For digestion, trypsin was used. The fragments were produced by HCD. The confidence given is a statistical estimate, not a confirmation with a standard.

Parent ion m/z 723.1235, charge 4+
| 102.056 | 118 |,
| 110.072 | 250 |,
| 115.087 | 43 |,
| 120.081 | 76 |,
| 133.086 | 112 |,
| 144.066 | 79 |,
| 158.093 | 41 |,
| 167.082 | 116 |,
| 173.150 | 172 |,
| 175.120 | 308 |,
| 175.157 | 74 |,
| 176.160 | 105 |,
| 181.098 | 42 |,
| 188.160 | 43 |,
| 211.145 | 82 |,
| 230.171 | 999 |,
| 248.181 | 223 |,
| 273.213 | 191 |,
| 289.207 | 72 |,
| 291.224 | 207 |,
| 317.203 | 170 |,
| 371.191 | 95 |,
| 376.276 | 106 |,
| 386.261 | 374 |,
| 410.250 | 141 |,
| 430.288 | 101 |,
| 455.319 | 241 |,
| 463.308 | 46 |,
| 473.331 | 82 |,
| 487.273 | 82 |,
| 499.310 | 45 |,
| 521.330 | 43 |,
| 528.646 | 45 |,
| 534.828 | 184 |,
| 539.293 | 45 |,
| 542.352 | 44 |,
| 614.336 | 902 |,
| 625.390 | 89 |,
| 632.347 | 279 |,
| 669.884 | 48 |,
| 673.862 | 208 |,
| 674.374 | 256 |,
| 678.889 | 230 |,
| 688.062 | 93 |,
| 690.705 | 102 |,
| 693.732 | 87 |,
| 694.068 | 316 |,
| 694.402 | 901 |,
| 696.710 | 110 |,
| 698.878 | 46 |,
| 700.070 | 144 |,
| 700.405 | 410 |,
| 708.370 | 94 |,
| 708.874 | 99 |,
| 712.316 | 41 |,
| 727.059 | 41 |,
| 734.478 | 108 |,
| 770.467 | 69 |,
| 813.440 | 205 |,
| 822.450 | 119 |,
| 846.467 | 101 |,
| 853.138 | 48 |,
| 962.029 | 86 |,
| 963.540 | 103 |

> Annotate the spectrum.
230.171: whole tag; 614.336: b4-H3PO4; 175.120: y1; 632.347: b7++; 673.862: y10++; 813.440: y13-H3PO4++; 534.828: b6-H3PO4++; 317.203: b1; 410.250: y5++; 822.450: b11-H3PO4++; 102.056: immonium E; 430.288: b2; 708.874: y11-H3PO4++ isotope; 708.370: y11-H3PO4++; 289.207: a1; 499.310: b3-H3PO4; 539.293: y7++; 712.316: b4; 158.093: y1-NH3

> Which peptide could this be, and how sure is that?
(+229.16)-SLS(+79.97)DPK(+229.16)PLS(+79.97)PTAEESAK(+229.16)ER
Assignment confidence: secure, 98%

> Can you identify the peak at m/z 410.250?
That's y5++ at m/z 410.250, in other words the last 5 residues (SAKER), charge 2+.